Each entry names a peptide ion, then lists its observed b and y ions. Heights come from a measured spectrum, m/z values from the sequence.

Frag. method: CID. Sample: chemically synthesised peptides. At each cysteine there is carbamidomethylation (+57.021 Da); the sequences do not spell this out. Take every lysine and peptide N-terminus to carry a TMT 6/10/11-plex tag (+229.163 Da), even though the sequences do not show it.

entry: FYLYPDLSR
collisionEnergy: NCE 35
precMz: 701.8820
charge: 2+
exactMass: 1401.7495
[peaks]
245.635  3 = y4++
262.151  2 = y2+
375.235  91 = y3+
377.239  22 = b1+
490.262  2 = y4+
540.302  28 = b2+
587.315  19 = y5+
653.386  41 = b3+
750.378  22 = y6+
816.449  61 = b4+
863.462  20 = y7+
913.502  1 = b5+
1026.526  36 = y8+
1028.529  100 = b6+
1141.613  6 = b7+
1228.645  8 = b8+
$$$$

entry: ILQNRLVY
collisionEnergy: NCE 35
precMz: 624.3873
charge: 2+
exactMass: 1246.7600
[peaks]
281.150  3 = y2+
343.254  17 = b1+
427.774  43 = b5++
453.264  2 = y7++
456.338  13 = b2+
484.316  39 = b6++
533.850  100 = b7++
550.335  3 = y4+
584.397  17 = b3+
664.378  4 = y5+
698.440  5 = b4+
792.436  10 = y6+
854.541  1 = b5+
905.520  35 = y7+
967.625  2 = b6+
$$$$

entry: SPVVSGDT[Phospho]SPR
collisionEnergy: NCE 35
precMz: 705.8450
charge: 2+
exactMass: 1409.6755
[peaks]
272.172  27 = y2+
317.202  46 = b1+
359.204  69 = y3+
400.153  2 = y7++
414.255  3 = b2+
449.687  1 = y8++
499.221  6 = y9++
513.323  18 = b3+
540.218  13 = y4+
547.748  11 = y10++
612.392  55 = b4+
655.245  6 = y5+
712.266  5 = y6+
756.445  5 = b6+
799.298  20 = y7+
871.472  100 = b7+
898.367  9 = y8+
997.435  26 = y9+
1052.486  7 = b8+
1094.488  28 = y10+
1139.518  7 = b9+
1236.571  4 = b10+
$$$$

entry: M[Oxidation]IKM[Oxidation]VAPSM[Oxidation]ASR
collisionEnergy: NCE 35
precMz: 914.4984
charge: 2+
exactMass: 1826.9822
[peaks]
377.206  11 = b1+
490.290  11 = b2+
664.308  100 = y6+
669.857  11 = y10++
726.399  39 = y11++
735.345  33 = y7+
748.408  11 = b9++
783.927  11 = b10++
827.443  17 = b11++
834.414  11 = y8+
847.548  17 = b3+
981.449  11 = y9+
1093.651  33 = b5+
1164.688  72 = b6+
1338.707  11 = y10+
1451.791  6 = y11+
1653.878  22 = b11+
$$$$

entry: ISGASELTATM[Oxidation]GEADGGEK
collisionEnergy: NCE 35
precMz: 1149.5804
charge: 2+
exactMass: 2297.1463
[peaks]
343.254  5 = b1+
376.276  11 = y1+
430.286  5 = b2+
487.308  7 = b3+
505.318  2 = y2+
558.345  9 = b4+
562.340  2 = y3+
619.361  100 = y4+
620.290  39 = y10++
645.377  9 = b5+
734.388  11 = y5+
774.419  32 = b6+
805.425  23 = y6+
887.504  32 = b7+
934.468  5 = y7+
978.457  2 = y18++
988.551  25 = b8+
991.489  23 = y8+
1059.588  20 = b9+
1138.525  2 = y9+
1160.636  9 = b10+
1239.572  16 = y10+
1307.671  5 = b11+
1310.610  14 = y11+
1364.693  2 = b12+
1411.657  11 = y12+
1493.735  7 = b13+
1524.741  7 = y13+
1564.773  5 = b14+
1679.800  27 = b15+
1740.816  2 = y15+
1922.885  5 = b18+
1955.906  2 = y18+
$$$$

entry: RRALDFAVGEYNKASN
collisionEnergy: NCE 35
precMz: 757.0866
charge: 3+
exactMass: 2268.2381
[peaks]
271.690  2 = b2++
307.208  1 = b3++
363.750  10 = b4++
386.271  1 = b1+
421.264  100 = b5++
494.798  3 = b6++
530.317  8 = b7++
542.372  1 = b2+
579.851  11 = b8++
608.362  6 = b9++
613.410  2 = b3+
641.335  3 = y10++
648.388  3 = y4+
672.883  22 = b10++
714.870  2 = y11++
726.494  5 = b4+
762.431  1 = y5+
811.436  5 = b12++
841.521  3 = b5+
925.494  7 = y6+
942.494  3 = y15++
1025.583  2 = b14++
1054.537  2 = y7+
1111.558  5 = y8+
1210.627  1 = y9+
1281.664  1 = y10+
1428.732  16 = y11+
$$$$

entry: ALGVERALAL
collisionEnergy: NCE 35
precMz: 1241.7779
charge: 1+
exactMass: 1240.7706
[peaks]
414.291  11 = b2+
471.313  26 = b3+
543.361  60 = y5+
570.381  31 = b4+
672.404  3 = y6+
699.424  41 = b5+
771.472  5 = y7+
828.494  18 = y8+
855.525  69 = b6+
926.562  17 = b7+
941.578  14 = y9+
1039.646  30 = b8+
1110.683  100 = b9+
$$$$

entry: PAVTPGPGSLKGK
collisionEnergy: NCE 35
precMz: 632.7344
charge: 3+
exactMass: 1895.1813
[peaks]
188.642  2 = y1++
327.223  2 = b1+
376.276  16 = y1+
395.781  11 = y3++
398.260  29 = b2+
433.297  22 = y2+
452.323  14 = y4++
495.839  17 = y5++
497.328  43 = b3+
524.350  4 = y6++
572.876  34 = y7++
598.376  64 = b4+
601.387  51 = y8++
649.913  100 = y9++
695.429  3 = b5+
700.437  51 = y10++
732.453  26 = b11++
749.971  26 = y11++
752.450  13 = b6+
760.964  13 = b12++
785.490  11 = y12++
790.555  23 = y3+
849.503  7 = b7+
903.639  3 = y4+
906.525  3 = b8+
990.671  4 = y5+
993.557  3 = b9+
1047.693  4 = y6+
1106.641  11 = b10+
1144.745  9 = y7+
1201.767  3 = y8+
1298.820  18 = y9+
1399.867  2 = y10+
$$$$

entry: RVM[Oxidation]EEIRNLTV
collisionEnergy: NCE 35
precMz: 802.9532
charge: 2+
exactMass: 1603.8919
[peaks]
715.446  100 = y6+
744.414  33 = b10++
844.489  33 = y7+
890.460  50 = b5+
$$$$

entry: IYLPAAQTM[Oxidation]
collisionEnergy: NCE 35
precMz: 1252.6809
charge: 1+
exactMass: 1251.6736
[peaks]
466.197  1 = y4+
506.318  38 = b2+
619.402  100 = b3+
634.286  34 = y6+
716.454  5 = b4+
747.371  10 = y7+
787.492  34 = b5+
858.529  51 = b6+
910.434  9 = y8+
986.587  66 = b7+
1087.635  53 = b8+
$$$$